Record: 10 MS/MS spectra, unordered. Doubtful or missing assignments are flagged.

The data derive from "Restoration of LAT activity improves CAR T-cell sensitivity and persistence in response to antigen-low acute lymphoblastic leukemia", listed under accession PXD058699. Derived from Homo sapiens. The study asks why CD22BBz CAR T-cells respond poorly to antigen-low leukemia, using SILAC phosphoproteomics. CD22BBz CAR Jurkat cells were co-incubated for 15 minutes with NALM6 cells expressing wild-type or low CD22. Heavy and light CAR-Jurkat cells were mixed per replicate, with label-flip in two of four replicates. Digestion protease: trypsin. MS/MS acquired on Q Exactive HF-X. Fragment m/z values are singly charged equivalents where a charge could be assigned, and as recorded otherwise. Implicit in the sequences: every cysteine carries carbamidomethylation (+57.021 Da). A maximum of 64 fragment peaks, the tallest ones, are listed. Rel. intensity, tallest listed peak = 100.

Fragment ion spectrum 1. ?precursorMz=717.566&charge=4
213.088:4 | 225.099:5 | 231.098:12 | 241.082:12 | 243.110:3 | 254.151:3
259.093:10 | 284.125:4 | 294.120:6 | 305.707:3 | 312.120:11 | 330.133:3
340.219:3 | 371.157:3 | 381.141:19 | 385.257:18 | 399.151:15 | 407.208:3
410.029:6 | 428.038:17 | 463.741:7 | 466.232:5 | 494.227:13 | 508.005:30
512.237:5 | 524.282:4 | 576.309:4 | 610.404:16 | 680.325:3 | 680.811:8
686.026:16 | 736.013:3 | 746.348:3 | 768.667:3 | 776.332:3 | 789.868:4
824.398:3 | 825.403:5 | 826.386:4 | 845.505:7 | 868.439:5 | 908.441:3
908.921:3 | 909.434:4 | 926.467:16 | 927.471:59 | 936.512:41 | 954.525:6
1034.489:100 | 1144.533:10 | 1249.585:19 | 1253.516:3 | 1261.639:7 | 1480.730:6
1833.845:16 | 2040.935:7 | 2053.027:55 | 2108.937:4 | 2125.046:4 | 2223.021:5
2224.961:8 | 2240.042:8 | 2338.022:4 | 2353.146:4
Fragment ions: y3 385.257 | y5 610.404 | y5(2+) 305.707 | y8 1034.489 | y10 1249.585 | y12(2+) 746.348 | y13(2+) 789.868 | y16 1833.845 | y19 2224.961 | y20 2338.022 | b2 259.093 | b3 330.133 | y6-98(2+) 340.219 | y8-98 936.512 | y9-18 1144.533 | y10-98(2+) 576.309 | y11-18(2+) 680.325 | y11-17(2+) 680.811 | y13-98 1480.730 | y16-98(2+) 868.439 | y16-17(2+) 908.921 | y20-98 2240.042 | y21-98 2353.146 | b2-18 241.082 | b3-18 312.120 | b4-18 399.151 | b5-18 512.237 | a2 231.098 | int SH 225.099 | int NQ 243.110
Peptide call: EEASLLSHS(ph)PGTSNQSQPCS(ph)PKPIR - 0.70; alternatively EEASLLS(ph)HSPGTSNQSQPCS(ph)PKPIR - 0.25; alternatively EEAS(ph)LLSHSPGTSNQSQPCS(ph)PKPIR - 0.05

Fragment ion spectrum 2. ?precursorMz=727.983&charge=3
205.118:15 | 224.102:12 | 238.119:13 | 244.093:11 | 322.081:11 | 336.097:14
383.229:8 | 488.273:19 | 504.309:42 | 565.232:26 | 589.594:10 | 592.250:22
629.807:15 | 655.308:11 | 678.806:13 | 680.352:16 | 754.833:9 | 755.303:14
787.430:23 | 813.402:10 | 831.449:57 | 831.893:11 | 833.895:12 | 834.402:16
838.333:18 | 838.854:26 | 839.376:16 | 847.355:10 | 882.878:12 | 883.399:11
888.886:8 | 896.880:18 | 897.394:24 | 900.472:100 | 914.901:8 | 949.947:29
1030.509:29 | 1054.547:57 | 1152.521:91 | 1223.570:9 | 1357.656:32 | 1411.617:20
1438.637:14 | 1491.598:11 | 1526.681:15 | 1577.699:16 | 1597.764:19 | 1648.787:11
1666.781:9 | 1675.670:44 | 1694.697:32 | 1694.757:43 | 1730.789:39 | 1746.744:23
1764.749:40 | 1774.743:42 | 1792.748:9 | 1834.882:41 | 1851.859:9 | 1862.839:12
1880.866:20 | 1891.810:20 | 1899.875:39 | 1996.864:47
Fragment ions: y2 205.118 | y5 488.273 | y17(2+) 914.901 | y19 1996.864 | b16 1694.697 | y17-98 1730.789 | y19-98(2+) 949.947
Peptide call: GQPAS(ph)PSAHM(ox)VSHSHSPSVVS - 0.20; alternatively GQPASPSAHM(ox)VSHSHS(ph)PSVVS - 0.15; alternatively GQPASPSAHM(ox)VS(ph)HSHSPSVVS - 0.10; alternatively GQPASPSAHM(ox)VSHS(ph)HSPSVVS - 0.10

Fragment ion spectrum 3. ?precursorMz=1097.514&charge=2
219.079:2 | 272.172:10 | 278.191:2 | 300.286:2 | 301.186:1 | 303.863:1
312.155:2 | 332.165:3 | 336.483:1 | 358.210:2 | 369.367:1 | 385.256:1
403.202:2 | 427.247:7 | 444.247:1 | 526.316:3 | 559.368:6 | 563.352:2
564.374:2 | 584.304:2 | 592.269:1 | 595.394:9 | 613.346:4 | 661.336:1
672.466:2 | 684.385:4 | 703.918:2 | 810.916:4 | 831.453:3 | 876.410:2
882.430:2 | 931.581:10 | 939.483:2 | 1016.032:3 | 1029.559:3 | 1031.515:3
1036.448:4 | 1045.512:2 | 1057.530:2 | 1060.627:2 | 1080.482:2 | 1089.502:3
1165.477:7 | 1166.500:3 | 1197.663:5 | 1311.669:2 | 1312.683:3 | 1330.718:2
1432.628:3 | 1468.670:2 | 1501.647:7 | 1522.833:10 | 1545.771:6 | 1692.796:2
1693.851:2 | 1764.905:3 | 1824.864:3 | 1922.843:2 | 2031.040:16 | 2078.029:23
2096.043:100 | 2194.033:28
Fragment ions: y2 272.172 | y3 385.256 | y5 595.394 | y9 1029.559 | y14(2+) 810.916 | b10 1036.448 | b11 1165.477 | b14 1432.628 | b18 1922.843 | y9-98 931.581 | y10-98 1060.627 | y11-98 1197.663 | y12-98 1312.683 | y14-98 1522.833 | b15-98 1501.647 | b18-98 1824.864 | precursor 2194.033 | int PLDHE 592.269
Peptide call: GQGESDPLDHEPAVS(ph)PLLPR - 0.90

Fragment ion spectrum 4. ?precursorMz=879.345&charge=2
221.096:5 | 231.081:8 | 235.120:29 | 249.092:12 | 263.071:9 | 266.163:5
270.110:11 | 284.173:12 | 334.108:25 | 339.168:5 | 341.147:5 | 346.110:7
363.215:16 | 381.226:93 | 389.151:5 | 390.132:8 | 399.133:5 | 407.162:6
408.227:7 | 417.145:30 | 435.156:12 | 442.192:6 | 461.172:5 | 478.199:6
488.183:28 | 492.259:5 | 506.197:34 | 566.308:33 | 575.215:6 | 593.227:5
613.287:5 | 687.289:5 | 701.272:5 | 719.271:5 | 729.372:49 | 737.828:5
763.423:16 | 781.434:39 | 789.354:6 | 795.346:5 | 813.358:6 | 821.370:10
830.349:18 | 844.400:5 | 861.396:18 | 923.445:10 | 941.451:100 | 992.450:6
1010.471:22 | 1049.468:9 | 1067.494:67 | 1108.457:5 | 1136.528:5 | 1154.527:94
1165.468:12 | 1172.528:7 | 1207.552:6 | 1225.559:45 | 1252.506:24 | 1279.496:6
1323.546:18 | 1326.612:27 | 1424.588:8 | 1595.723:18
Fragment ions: y2 284.173 | y3 381.226 | y5 566.308 | y6 729.372 | y7 844.400 | y8 941.451 | y9 1108.457 | y10 1165.468 | y11 1252.506 | y12 1323.546 | y13 1424.588 | b3 334.108 | b4 435.156 | b5 506.197 | b6 593.227 | y2-18 266.163 | y3-18 363.215 | y4-17 492.259 | y8-18 923.445 | y9-98 1010.471 | y10-98 1067.494 | y11-98 1154.527 | y12-98 1225.559 | y12-98(2+) 613.287 | y13-98 1326.612 | b3-64 270.110 | b4-18 417.145 | b5-64 442.192 | b5-18 488.183 | b6-18 575.215 | b8-98 719.271 | b13-98 1279.496 | a4 407.162 | a5 478.199 | int M(ox)T-28 221.096 | int M(ox)T-18 231.081 | int PH 235.120 | int M(ox)T 249.092 | int DM(ox) 263.071
Peptide call: ADM(ox)TASGS(ph)PDYGQPHK - 0.99

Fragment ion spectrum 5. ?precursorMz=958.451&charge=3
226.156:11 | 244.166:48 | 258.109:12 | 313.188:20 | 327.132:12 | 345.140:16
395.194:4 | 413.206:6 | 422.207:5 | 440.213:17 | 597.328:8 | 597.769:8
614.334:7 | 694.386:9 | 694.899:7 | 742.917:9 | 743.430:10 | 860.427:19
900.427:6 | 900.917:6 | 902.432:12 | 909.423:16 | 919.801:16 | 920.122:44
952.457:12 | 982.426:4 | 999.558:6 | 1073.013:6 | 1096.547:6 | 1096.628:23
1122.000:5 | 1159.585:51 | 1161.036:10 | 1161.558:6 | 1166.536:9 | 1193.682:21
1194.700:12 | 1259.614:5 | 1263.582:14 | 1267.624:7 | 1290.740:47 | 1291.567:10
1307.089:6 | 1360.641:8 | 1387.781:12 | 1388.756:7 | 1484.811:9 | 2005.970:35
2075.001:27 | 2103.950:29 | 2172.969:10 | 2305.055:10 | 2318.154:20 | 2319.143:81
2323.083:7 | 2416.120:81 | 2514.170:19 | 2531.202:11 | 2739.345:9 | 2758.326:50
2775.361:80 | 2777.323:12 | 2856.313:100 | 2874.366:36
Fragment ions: y2 244.166 | y5 614.334 | y18 2103.950 | y21 2416.120 | b2 258.109 | b3 345.140 | y2-18 226.156 | y18-98 2005.970 | y21-98 2318.154 | y21-98(2+) 1159.585 | b3-18 327.132 | b4-18 440.213 | b20-17(2+) 1122.000 | b23-17(2+) 1307.089 | precursor-18(3+) 952.457 | int PSK 313.188
Peptide call: QESIPSKPSQDRPPSSS(ph)LEECPIPK - 0.40; alternatively QESIPSKPSQDRPPSS(ph)SLEECPIPK - 0.35; alternatively QESIPSKPS(ph)QDRPPSSSLEECPIPK - 0.05

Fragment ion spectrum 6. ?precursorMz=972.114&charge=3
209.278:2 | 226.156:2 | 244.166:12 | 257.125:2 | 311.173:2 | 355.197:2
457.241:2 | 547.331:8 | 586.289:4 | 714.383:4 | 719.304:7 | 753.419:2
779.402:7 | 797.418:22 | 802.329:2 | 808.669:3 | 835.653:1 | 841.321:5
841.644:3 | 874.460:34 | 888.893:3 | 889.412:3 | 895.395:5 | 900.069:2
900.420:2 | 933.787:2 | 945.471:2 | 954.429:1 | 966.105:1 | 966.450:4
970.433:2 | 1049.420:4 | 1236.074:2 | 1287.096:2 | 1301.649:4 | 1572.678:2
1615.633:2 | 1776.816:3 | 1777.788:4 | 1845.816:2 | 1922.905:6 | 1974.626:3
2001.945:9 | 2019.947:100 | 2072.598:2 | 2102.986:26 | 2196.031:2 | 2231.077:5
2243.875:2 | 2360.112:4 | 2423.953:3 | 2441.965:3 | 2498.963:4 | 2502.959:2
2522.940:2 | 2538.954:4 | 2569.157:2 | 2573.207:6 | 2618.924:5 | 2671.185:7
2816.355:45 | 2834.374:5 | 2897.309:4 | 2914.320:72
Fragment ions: y2 244.166 | y6 719.304 | y10 1049.420 | y15 1572.678 | y18 1922.905 | y19 2019.947 | b4 457.241 | b5 586.289 | b6 714.383 | b7 895.395 | b20 2196.031 | b24 2671.185 | y2-18 226.156 | y3-18 355.197 | y19-18 2001.945 | y20-98 2102.986 | y21-98 2231.077 | y22-98 2360.112 | y23-17 2569.157 | b3-18 311.173 | b7-98 797.418 | b24-98 2573.207 | b24-98(2+) 1287.096 | precursor-18(3+) 966.105 | precursor-17(3+) 966.450 | precursor 2914.320 | int QQ 257.125
Peptide call: VTQQEKT(ph)PPPRPSPLEAGSDGCEEPK - 0.90

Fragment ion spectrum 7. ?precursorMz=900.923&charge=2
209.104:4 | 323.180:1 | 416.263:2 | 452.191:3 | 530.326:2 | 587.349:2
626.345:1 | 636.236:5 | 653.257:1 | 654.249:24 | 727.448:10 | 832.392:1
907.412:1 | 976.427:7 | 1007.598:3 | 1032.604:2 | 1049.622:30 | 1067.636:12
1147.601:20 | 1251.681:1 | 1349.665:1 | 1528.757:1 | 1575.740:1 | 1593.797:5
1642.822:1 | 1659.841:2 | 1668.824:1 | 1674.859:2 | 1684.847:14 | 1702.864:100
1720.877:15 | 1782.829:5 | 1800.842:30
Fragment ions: y4 416.263 | y7 727.448 | y10 1147.601 | y12 1349.665 | y15(2+) 832.392 | b2 209.104 | b4 452.191 | b6 654.249 | b8 907.412 | y10-98 1049.622 | y12-98 1251.681 | y12-98(2+) 626.345 | b6-18 636.236 | b9-98 976.427 | b15-98 1528.757 | precursor 1800.842
Peptide call: HAQDSDPRS(ph)PTLGIAR - 0.99

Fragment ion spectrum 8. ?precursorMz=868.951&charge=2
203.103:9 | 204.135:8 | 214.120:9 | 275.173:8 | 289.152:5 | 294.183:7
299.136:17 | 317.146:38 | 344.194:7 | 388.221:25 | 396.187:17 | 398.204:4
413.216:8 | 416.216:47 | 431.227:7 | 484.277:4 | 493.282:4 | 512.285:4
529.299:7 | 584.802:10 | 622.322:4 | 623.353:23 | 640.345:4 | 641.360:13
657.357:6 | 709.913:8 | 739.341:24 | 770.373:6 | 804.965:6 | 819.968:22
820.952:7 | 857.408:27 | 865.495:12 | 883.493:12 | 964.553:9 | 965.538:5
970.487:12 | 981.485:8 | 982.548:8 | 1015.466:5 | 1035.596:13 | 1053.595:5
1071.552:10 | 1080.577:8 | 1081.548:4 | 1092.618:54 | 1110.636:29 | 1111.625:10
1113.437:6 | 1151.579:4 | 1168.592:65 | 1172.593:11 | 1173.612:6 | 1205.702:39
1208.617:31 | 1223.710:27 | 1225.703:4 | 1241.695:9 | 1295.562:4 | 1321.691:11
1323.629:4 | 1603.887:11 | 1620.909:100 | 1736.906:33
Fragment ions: y2 204.135 | y3 275.173 | y7 739.341 | y9 981.485 | y11 1151.579 | y12 1208.617 | y13 1321.691 | b2 203.103 | b3 317.146 | b4 416.216 | b5 529.299 | b7 657.357 | y4-98 344.194 | y5-98 431.227 | y7-98 641.360 | y12-98 1110.636 | y13-98 1223.710 | b3-18 299.136 | b4-18 398.204 | a3 289.152 | a4 388.221 | precursor-98(2+) 819.968 | precursor 1736.906
Peptide call: TTNVLGAVNKPLSS(ph)AGK - 0.80; alternatively TTNVLGAVNKPLS(ph)SAGK - 0.20

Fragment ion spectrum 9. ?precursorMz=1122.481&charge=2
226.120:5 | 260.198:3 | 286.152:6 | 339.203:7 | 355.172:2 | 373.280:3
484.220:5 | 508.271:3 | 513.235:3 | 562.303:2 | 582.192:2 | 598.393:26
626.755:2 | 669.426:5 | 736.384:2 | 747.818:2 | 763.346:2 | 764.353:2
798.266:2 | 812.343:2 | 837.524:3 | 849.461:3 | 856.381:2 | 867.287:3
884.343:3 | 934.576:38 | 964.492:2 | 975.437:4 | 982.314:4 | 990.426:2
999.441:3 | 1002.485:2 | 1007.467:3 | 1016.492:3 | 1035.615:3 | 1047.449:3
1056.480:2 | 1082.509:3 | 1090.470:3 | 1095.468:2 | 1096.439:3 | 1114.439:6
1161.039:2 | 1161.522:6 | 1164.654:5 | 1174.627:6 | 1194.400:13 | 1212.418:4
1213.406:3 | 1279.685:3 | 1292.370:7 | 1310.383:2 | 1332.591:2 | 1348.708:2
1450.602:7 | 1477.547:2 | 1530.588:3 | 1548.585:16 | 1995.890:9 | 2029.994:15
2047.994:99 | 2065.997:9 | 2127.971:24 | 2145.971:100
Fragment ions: y2 260.198 | y3 373.280 | y5 598.393 | y6 669.426 | y8 837.524 | y9 934.576 | y10 1035.615 | y11 1164.654 | y12 1279.685 | b2 286.152 | b4 582.192 | b6 798.266 | b10 1310.383 | y13-98 1348.708 | b3-98 355.172 | b4-98 484.220 | b7-98 867.287 | b8-98 982.314 | b10-98 1212.418 | b10-18 1292.370 | b13-98 1477.547 | b14-98 1548.585 | int PQL 339.203
Peptide call: RES(ph)ESES(ph)DETPPAAPQLIK - 0.95

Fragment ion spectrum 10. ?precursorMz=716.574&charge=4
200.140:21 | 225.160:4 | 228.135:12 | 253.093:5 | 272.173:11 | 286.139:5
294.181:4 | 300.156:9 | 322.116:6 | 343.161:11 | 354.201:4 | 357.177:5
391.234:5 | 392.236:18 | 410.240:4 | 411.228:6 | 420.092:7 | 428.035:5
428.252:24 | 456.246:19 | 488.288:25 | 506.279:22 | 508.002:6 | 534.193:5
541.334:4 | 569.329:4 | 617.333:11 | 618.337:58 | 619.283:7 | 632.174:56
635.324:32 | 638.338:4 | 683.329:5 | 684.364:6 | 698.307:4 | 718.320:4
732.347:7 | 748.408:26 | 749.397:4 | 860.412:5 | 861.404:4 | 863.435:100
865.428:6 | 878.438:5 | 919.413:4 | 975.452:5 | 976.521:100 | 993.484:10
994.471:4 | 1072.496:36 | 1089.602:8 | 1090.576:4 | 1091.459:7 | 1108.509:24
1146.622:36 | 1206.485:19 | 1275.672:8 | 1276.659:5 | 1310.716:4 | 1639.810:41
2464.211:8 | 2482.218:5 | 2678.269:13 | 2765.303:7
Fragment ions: y2 294.181 | y3 391.234 | y4 488.288 | y5 617.333 | y6 732.347 | y7 860.412 | y8 975.452 | y9 1072.496 | b3 286.139 | y12-98(2+) 683.329 | y14-17(2+) 861.404 | y23-98 2678.269
Peptide call: SPTS(ph)PSHLTHFKPLT(ph)PDQDEPPFK - 0.50; alternatively S(ph)PTSPSHLTHFKPLT(ph)PDQDEPPFK - 0.15; alternatively SPTSPS(ph)HLTHFKPLT(ph)PDQDEPPFK - 0.10